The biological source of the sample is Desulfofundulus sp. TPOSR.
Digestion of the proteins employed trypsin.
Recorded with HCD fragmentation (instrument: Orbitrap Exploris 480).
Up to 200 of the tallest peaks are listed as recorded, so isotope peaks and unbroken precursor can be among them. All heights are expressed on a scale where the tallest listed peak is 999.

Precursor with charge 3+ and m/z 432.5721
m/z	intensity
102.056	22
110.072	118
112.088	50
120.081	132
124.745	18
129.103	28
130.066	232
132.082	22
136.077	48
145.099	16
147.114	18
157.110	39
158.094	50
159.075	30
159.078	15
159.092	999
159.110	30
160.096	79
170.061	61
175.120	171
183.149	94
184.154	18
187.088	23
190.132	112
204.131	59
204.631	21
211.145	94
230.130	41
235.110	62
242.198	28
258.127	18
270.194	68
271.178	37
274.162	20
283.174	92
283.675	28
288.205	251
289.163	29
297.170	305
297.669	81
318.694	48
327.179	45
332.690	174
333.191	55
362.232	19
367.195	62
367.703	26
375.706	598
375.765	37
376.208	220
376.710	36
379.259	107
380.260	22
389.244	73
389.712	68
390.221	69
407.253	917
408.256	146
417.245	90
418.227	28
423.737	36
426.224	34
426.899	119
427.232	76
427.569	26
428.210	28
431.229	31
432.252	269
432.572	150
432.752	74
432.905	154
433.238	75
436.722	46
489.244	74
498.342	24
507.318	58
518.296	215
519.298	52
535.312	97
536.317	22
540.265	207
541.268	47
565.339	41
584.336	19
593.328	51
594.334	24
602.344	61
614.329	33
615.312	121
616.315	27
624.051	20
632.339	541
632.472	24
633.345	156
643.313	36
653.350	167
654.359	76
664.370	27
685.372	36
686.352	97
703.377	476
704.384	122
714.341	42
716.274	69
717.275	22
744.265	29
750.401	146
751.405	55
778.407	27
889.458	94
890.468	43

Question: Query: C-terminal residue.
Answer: Arginine, i.e. R.

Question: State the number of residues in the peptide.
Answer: 10 residues long.

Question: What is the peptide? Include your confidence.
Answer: RLHWANTELR (99%)

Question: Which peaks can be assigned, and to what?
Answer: y1 at 175.120, y2 at 288.205, y3 at 417.245, y4 at 518.296, y5 at 632.339, y6 at 703.377, y7 at 889.458, b2 at 270.194, b3 at 407.253, b3^2 at 204.131, b4 at 593.328, b4^2 at 297.170, b5 at 664.370, b5^2 at 332.690, b6^2 at 389.712, y1-H2O at 157.110, y1-NH3 at 158.094, y2-NH3 at 271.178, y5-H2O at 614.329, y5-NH3 at 615.312, y6-H2O at 685.372, y6-NH3 at 686.352, y7-NH3^2 at 436.722, b3-H2O at 389.244, a2 at 242.198, a3 at 379.259, a4 at 565.339, precursor-NH3^3 at 426.899, precursor^3 at 432.572, internal-WA-CO at 230.130, internal-WA at 258.127, Imm-E at 102.056, Imm-H at 110.072, Imm-R-NH3 at 112.088, Imm-W at 159.092, Imm-W+i at 160.096, b3^2+i at 204.631, b4^2+i at 297.669, b5^2+i at 333.191, a3+i at 380.260, b3+i at 408.256, precursor-NH3^3+i at 427.232, precursor-NH3^3+2i at 427.569, precursor^3+i at 432.905, precursor^3+2i at 433.238, y4+i at 519.298, b4+i at 594.334, y5-NH3+i at 616.315, y5+i at 633.345, y6+i at 704.384, y7+i at 890.468